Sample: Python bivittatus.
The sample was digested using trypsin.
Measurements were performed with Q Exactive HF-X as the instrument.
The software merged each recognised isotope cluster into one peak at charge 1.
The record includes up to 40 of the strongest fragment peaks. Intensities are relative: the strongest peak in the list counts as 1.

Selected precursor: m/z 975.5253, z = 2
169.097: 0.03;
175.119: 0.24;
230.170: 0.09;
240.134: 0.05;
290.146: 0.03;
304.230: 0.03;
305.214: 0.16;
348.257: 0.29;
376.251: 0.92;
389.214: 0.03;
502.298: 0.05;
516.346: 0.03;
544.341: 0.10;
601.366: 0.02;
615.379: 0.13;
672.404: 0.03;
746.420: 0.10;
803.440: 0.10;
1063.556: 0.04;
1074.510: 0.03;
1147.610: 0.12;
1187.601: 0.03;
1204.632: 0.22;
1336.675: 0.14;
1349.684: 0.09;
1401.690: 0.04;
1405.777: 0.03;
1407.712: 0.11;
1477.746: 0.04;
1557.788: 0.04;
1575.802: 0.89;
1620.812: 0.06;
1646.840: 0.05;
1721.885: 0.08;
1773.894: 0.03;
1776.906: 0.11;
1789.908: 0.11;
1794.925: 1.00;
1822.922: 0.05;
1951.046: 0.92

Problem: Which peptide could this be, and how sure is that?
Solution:
  [TMTpro]-APAAMGPYSQAVLVDR, probability 99%

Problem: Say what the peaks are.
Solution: y1 at 175.119 | PAA internal at 240.134 | y2 at 290.146 | cleaved tag at 305.214 | a1 at 348.257 | b1 at 376.251 | y3 at 389.214 | y4 at 502.298 | a3 at 516.346 | b3 at 544.341 | y5 at 601.366 | b4 at 615.379 | y6 at 672.404 | b5 at 746.420 | b6 at 803.440 | b8 at 1063.556 | y10 at 1147.610 | y11-NH3 at 1187.601 | y11 at 1204.632 | b11 at 1349.684 | y14 at 1477.746